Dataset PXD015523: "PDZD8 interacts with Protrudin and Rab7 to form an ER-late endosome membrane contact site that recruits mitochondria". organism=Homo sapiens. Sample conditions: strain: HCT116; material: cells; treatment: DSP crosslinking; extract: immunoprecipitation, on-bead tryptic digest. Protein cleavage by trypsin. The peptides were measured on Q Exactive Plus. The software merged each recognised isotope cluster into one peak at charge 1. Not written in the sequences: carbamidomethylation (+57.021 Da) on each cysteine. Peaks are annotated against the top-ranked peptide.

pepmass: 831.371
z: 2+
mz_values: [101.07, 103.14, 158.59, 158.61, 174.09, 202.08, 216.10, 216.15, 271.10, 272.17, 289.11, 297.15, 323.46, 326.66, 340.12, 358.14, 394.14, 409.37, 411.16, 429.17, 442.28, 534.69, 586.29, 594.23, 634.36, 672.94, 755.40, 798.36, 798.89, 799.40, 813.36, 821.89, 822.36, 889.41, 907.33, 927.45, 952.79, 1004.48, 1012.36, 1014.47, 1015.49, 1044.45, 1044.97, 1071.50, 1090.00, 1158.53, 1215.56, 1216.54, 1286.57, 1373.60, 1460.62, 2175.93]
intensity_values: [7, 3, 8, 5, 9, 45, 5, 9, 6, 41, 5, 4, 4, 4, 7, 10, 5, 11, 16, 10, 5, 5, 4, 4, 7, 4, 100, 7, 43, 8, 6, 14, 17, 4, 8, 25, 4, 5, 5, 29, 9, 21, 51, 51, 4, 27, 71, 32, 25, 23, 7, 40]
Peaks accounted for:
* 272.17 = y2
* 442.28 = y4
* 755.40 = y7
* 927.45 = y9
* 1014.47 = y10
* 1071.50 = y11
* 1158.53 = y12
* 1215.56 = y13
* 1286.57 = y14
* 202.08 = b2
* 289.11 = b3
* 907.33 = b11
* 271.10 = b3-H2O
* 358.14 = b4-H2O
* 429.17 = b5-H2O
* 174.09 = a2
* 822.36 = precursor-H2O²⁺
* 216.10 = internal-SAG
Best candidate: NSSSAGSGSGDPSEGLPR
Posterior probability: 0.99
Next best: n/a
Chemical formula: C64H104N22O30; Monoisotopic mass: 1660.7289 Da; Bonds covered: 11 of 17; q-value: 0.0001; Protein: DDB1- and CUL4-associated factor 11 (DCAF11, Q8TEB1); Species: Homo sapiens; Precursor neutral mass: 1660.727 Da